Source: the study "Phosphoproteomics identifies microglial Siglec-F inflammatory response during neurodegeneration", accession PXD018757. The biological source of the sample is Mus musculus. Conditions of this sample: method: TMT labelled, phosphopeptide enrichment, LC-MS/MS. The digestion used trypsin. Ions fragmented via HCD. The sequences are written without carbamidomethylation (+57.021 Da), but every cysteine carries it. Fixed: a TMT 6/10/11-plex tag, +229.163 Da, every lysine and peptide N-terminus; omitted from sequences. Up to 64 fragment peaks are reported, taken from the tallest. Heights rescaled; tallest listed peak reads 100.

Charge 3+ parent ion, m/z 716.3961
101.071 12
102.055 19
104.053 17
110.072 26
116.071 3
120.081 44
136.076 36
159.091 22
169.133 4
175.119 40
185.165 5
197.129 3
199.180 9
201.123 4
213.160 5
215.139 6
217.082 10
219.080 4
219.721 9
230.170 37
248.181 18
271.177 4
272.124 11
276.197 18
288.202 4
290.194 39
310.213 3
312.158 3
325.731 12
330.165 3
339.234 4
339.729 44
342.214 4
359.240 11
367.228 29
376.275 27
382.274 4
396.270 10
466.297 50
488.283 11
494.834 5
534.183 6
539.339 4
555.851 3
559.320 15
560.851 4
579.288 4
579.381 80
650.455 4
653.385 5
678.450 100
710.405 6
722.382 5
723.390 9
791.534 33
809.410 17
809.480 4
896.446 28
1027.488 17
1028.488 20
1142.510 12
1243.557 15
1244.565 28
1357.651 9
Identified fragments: 175.119 y1, 288.202 y2, 359.240 y3, 488.283 y4, 559.320 y5, 722.382 y6, 809.410 y7, 896.446 y8, 1027.488 y9, 1142.510 y10, 1243.557 y11, 367.228 b1, 466.297 b2, 579.381 b3, 290.194 b3++, 678.450 b4, 339.729 b4++, 791.534 b5, 396.270 b5++, 560.851 b8++, 271.177 y2-NH3, 342.214 y3-NH3, 339.234 a1, 650.455 a4, 185.165 int(VL-CO), 197.129 int(LT-H2O), 213.160 int(VL), 215.139 int(LT), 217.082 int(TD), 219.080 int(MS), 272.124 int(AEA), 330.165 int(LTD), 102.055 immonium E, 104.053 immonium M, 110.072 immonium H, 136.076 immonium Y, 230.170 cleaved tag, 1028.488 y9 iso1
Proposed peptides:
  HVLVILTDMSSYAEALR (0.99)
Mods: only the fixed ones
Monoisotopic mass: 2146.1659 Da
Error: +0.3 ppm
Explained intensity: 74%
Bonds covered: 16 of 16
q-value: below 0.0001